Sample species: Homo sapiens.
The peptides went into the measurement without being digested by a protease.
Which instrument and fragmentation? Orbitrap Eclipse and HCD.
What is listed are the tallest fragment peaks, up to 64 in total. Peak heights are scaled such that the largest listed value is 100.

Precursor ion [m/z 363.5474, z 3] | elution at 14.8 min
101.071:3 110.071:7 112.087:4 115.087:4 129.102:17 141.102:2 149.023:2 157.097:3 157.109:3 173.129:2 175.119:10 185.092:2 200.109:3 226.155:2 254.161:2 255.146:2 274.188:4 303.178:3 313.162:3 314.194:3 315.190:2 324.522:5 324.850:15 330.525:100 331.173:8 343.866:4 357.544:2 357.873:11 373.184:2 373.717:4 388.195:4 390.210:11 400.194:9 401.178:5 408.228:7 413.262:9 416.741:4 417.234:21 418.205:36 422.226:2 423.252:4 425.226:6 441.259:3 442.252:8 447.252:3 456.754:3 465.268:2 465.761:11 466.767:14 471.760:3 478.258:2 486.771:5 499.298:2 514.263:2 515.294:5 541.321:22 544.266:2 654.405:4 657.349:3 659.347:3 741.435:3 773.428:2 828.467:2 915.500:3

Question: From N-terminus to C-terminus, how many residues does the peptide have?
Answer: 9 residues.

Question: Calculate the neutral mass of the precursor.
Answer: Take the m/z, subtract 1.00728, multiply what remains by 3, and you get 1087.620 Da.

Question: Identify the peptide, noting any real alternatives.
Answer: RSSSLQRRV (confidence 99%)

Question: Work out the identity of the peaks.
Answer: 101.071 = imm Q | 112.087 = imm R-NH3 | 274.188 = y2 | 303.178 = a3 | 313.162 = b3-H2O | 331.173 = b3 | 357.544 = prec-H2O^3 | 357.873 = prec-NH3^3 | 390.210 = a4 | 400.194 = b4-H2O | 401.178 = b4-NH3 | 408.228 = b7^2 | 413.262 = y3-NH3 | 418.205 = b4 | 423.252 = y7^2 | 466.767 = y8^2 | 514.263 = b5-NH3 | 541.321 = y4-NH3 | 654.405 = y5-NH3 | 659.347 = b6 | 741.435 = y6-NH3 | 828.467 = y7-NH3 | 915.500 = y8-NH3

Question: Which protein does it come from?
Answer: Dedicator of cytokinesis protein 8 (DOCK8, Q8NF50), residues 493 to 501.